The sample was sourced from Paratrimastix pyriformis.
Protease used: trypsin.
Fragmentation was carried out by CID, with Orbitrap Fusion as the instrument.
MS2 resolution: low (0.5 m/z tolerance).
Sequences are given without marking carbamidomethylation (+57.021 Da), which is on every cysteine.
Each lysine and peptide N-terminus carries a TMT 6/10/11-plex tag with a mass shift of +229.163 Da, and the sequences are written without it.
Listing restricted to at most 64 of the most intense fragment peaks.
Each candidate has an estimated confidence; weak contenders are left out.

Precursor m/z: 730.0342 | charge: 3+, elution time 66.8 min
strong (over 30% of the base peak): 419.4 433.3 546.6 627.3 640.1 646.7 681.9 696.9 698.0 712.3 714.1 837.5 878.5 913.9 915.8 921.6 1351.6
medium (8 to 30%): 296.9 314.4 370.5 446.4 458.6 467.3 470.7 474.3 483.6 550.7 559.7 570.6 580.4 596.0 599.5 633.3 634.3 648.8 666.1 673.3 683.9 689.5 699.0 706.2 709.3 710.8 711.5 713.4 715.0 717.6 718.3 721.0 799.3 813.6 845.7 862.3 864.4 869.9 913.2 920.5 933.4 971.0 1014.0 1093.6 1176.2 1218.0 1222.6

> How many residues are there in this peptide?
Residues: 16.

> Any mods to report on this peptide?
No, none to report.

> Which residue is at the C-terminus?
The residue is lysine (K).

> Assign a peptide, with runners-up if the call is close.
1. SASCLNACEEPLGHGK, probability 0.99

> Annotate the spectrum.
y6 (837.5), y9+++ or y6++ (419.4), b10 (1351.6), b14++ (878.5), y4 (627.3), y2 (433.3), b7 (933.4), y11++ (721.0), b6 (862.3), y4++ (314.4), b8 (1093.6), b9 (1222.6)

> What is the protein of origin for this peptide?
EGF-like domain-containing protein (PAPYR_5067, A0ABQ8UM10), residues 35 to 50.

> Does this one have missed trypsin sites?
Zero.